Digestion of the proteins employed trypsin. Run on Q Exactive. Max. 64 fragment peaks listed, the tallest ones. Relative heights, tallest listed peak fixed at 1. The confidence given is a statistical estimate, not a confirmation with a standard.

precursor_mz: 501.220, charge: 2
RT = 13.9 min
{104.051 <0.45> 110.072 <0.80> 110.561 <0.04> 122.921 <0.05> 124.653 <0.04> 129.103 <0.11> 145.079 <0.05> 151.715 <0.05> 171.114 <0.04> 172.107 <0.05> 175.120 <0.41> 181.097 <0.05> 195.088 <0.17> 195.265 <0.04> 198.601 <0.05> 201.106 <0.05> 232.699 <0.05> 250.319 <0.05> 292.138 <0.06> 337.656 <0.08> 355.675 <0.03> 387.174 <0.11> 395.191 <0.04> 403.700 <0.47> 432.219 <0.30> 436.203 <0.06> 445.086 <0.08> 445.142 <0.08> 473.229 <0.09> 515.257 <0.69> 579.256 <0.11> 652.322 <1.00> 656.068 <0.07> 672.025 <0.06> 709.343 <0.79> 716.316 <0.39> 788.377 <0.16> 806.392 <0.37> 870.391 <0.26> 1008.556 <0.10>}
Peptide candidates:
1. MPGHM[+15.9949]GAER: 99%
Calculated mass: 1000.4219 Da
Cleavages seen: 6 of 8
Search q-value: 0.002
Precursor neutral mass: 1000.425 Da
Peak annotations: 175.120 [y1]; 432.219 [y4]; 579.256 [y5]; 716.316 [y6]; 387.174 [y7++]; 870.391 [y8]; 515.257 [y5-CH4SO]; 652.322 [y6-CH4SO]; 709.343 [y7-CH4SO]; 806.392 [y8-CH4SO]; 201.106 [a2]; 104.051 [immonium M]; 110.072 [immonium H]